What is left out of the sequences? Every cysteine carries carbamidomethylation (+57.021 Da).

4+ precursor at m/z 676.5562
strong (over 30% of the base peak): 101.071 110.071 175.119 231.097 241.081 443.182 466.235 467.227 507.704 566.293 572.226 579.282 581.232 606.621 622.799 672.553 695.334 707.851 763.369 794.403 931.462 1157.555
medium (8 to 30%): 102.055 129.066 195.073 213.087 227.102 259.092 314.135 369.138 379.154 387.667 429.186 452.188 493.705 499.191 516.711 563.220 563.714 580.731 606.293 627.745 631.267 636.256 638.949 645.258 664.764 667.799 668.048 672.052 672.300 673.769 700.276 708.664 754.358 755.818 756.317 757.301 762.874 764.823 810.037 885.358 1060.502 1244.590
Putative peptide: Q[+0.9840]EQGHHGQEEQGLSPEHVEVYER, 55% / QEQGHHGQ[+0.9840]EEQGLSPEHVEVYER, 40%
Too few site-determining ions to place the modification firmly.
Precursor neutral mass: 2702.196 Da
Fragment matches (best match): imm Q at 101.071, a1 at 102.055, imm H at 110.071, y1 at 175.119, internal-PE at 227.102, a2 at 231.097, b2-H2O at 241.081, b2 at 259.092, internal-SPE at 314.135, b3-H2O at 369.138, b7-H2O²⁺ at 379.154, b8-H2O²⁺ at 443.182, b8²⁺ at 452.188, y7²⁺ at 466.235, y3 at 467.227, b9-H2O²⁺ at 507.704, b9²⁺ at 516.711, b5-H2O at 563.220, y4 at 566.293, b10-H2O²⁺ at 572.226, y9²⁺ at 579.282, b5 at 581.232, y10²⁺ at 622.799, b11-H2O²⁺ at 636.256, b11²⁺ at 645.258, b12-H2O²⁺ at 664.764, prec-H2O⁴⁺ at 672.052, prec-NH3⁴⁺ at 672.300, prec-NH3⁴⁺ M+1 at 672.553, b12²⁺ at 673.769, y5 at 695.334, b6-H2O at 700.276, y12²⁺ at 707.851, b7-H2O at 757.301, y13-H2O²⁺ at 762.874, y13-NH3²⁺ at 763.369, b14-H2O²⁺ at 764.823, y6 at 794.403, b8-H2O at 885.358, y7 at 931.462, y8 at 1060.502, y9 at 1157.555, y10 at 1244.590

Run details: Biological source: Homo sapiens. Recorded for this sample: material: ejaculated spermatozoa. Precursors were fragmented using HCD.